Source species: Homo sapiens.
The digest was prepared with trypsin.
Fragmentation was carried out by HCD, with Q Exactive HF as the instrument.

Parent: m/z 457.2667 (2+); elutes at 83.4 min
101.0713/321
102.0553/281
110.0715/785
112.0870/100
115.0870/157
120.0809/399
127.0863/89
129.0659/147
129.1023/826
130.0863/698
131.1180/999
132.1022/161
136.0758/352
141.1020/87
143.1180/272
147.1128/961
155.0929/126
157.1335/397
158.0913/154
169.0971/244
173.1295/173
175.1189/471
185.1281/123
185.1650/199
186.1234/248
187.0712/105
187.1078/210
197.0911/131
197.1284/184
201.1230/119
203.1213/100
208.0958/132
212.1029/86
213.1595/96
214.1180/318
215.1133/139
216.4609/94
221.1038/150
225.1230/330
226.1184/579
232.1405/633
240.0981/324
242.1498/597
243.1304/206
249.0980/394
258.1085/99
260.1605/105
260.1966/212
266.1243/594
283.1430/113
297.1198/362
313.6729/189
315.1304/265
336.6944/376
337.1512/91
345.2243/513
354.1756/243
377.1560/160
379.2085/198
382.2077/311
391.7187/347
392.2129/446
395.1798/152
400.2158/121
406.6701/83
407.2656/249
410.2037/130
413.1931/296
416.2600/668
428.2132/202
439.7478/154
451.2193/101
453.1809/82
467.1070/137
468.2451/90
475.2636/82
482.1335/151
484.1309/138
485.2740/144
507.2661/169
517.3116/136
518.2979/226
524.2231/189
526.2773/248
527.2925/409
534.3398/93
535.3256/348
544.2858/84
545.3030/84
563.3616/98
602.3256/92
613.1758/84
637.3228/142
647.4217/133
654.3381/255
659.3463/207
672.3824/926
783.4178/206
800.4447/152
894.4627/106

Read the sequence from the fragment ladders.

Since the precursor at m/z 457.2667 has charge 2+, its neutral mass is 912.519 Da.

y series | from C-terminus | start H2O + H+ (19.018):
y1 147.1128: +128.0950 = K
y2 260.1966: +113.0838 = L/I
y3 407.2656: +147.0690 = F
y4 535.3256: +128.0600 = Q
y5 672.3824: +137.0568 = H
y6 800.4447: +128.0623 = Q
Remainder from the last y ion to MH+: 113.08 = L/I

From a start of one proton (1.007), the b ions read from the N-terminal end:
b2 242.1498: +241.1425 = a gap, perhaps L/I + Q
b3 379.2085: +137.0587 = H
b4 507.2661: +128.0576 = Q
b5 654.3381: +147.0720 = F
Between the last b ion and the whole peptide (MH+ - H2O): 241.18 = a gap, perhaps K + L/I

We match the spectrum to LQHQFLK, calculated mass 912.518 Da. Caveat: nothing in these steps tells L from I.

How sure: almost certain
Fragment assignments:
immonium Q: 101.0713
immonium H: 110.0715
immonium F: 120.0809
y1-H2O: 129.1023
y1-NH3: 130.0863
y1: 147.1128
b2-NH3: 225.1230
b2: 242.1498
y2: 260.1966
y5^2+: 336.6944
b3: 379.2085
y6-NH3^2+: 392.2129
y3: 407.2656
internal HQF: 413.1931
b4: 507.2661
y4-H2O: 517.3116
y4-NH3: 518.2979
internal HQFL: 526.2773
y4: 535.3256
b5: 654.3381
y5: 672.3824
y6-NH3: 783.4178
y6: 800.4447